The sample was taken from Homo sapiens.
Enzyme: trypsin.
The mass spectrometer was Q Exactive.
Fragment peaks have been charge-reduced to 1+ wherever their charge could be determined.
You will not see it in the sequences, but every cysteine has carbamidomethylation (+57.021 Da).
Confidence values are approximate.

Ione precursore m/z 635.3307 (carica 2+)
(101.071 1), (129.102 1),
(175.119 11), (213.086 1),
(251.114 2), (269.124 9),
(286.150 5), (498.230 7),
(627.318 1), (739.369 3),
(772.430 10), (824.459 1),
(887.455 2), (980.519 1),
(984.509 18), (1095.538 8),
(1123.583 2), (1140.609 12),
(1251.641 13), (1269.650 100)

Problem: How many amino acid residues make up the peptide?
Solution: 10 amino acid residues.

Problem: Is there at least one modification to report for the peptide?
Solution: Modifications to report: none.

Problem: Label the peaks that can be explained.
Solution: 175.119 = y1 +R, 772.430 = y6, 887.455 = y7 +D, 984.509 = y8 +P, 1140.609 = y9 +R, 286.150 = b2 +ER, 498.230 = b4 +PD, 739.369 = b6 +LQ, 980.519 = b8 +LQ, 1095.538 = b9 +D, 1123.583 = y9-NH3, 269.124 = b2-NH3, 1269.650 = prec, 213.086 = int. PD, 101.071 = Q immonium

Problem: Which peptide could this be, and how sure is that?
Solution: ERPDLQLQDR [99%]

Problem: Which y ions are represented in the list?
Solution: y1, y6, y7, y8 and y9.

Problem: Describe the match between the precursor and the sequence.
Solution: The error is -0.4 ppm relative to the theoretical m/z of 635.3309.

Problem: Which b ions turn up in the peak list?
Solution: b2, b4, b6, b8 and b9.